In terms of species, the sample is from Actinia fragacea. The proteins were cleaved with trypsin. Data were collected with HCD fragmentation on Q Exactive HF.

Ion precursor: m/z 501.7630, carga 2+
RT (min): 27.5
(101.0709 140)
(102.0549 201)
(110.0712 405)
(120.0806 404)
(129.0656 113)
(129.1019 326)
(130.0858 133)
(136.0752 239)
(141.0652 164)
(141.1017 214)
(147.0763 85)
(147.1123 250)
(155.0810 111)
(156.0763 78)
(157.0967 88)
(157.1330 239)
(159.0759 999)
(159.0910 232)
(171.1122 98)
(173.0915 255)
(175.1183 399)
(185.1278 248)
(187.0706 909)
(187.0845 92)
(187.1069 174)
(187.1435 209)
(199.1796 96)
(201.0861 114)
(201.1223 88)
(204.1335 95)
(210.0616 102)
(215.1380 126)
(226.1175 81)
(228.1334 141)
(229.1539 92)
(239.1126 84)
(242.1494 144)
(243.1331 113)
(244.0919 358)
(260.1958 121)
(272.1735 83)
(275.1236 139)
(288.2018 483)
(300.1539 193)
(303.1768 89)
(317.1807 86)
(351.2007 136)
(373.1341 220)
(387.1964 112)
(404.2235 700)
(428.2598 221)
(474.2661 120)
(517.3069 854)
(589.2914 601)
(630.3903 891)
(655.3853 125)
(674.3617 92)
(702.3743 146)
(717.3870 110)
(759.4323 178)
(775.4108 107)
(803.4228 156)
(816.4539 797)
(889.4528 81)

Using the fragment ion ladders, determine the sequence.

The neutral mass of the precursor (m/z 501.7630, 2+) is 1001.511 Da.

Here is the y series, read from the C-terminus and starting from water plus a proton (19.018):
y1 175.1183: +156.1005 = R
y2 303.1768: +128.0585 = Q
y3 404.2235: +101.0467 = T
y4 517.3069: +113.0834 = L/I
y5 630.3903: +113.0834 = L/I
y6 759.4323: +129.0420 = E
y7 816.4539: +57.0216 = G
Last y -> MH+ (whole peptide): 186.06 = perhaps W, or A + D, or E + G (order unknown)

b series, N-terminal residue first, counted from a proton (1.007):
b 187.0706: +186.0633 = perhaps W, or A + D, or E + G (order unknown)
b 244.0919: +57.0213 = G
b 373.1341: +129.0422 = E

These singly charged ions give only part of the sequence: [186.0633]GELLTQR. Leu and Ile weigh the same, so both are written L.

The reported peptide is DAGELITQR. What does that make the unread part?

Gap 186.0633 -> DA (186.064)
Total: 1001.514 Da calculated, 1001.511 Da from the precursor.

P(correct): 0.99
Peak labels: 101.0709 (imm. Q), 102.0549 (imm. E), 129.0656 (internal-AG), 159.0759 (a2), 175.1183 (y1), 187.0706 (b2), 187.1435 (internal-IT-CO), 215.1380 (internal-IT), 243.1331 (internal-EL), 244.0919 (b3), 300.1539 (internal-GEL), 303.1768 (y2), 373.1341 (b4), 387.1964 (y3-NH3), 404.2235 (y3), 517.3069 (y4), 630.3903 (y5), 759.4323 (y6), 816.4539 (y7)